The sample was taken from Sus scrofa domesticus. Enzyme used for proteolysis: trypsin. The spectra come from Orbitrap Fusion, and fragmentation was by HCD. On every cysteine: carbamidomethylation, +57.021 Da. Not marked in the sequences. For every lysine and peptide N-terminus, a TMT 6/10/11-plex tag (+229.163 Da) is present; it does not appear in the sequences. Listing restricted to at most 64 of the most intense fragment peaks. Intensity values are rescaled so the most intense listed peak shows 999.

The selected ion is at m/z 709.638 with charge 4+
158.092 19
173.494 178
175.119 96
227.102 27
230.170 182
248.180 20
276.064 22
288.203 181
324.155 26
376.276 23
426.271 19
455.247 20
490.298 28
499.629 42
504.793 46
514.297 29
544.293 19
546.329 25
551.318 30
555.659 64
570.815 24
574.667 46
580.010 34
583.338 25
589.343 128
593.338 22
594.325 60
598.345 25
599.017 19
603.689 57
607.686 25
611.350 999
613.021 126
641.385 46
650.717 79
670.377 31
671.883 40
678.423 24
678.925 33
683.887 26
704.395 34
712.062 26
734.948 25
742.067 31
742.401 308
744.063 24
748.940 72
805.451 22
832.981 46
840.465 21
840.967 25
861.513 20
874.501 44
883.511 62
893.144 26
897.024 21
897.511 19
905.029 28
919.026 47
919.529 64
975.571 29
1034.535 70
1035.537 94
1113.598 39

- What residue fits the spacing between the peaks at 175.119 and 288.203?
  Gap: 113.084 | Match: leucine or isoleucine (L/I) | Residue mass: 113.084

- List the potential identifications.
  1. YKEEMKPATAICDPPELR - 0.99

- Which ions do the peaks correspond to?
  y1-NH3 158.092
y1 175.119
internal-PE 227.102
tag ion 230.170
internal-CD 276.064
y2 288.203
internal-PPE 324.155
b6^3 499.629
b4^2 504.793
y4 514.297
b8^3 555.659
b9^3 589.343
y5-H2O 593.338
y5-NH3 594.325
y5 611.350
b10^3 613.021
b11^3 650.717
b13^3 742.401
b6^2 748.940
b8^2 832.981
b9-H2O^2 874.501
b9^2 883.511
b10^2 919.026
b10^2 13C 919.529
b11^2 975.571

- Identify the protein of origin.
  Nebulette (NEBL, A0A8D1UAW1), residues 625 to 642; number of other genes with the same peptide: 18.

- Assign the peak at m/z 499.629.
  The ion b6^3 accounts for m/z 499.629: the first 6 residues (YKEEMK), charge 3+.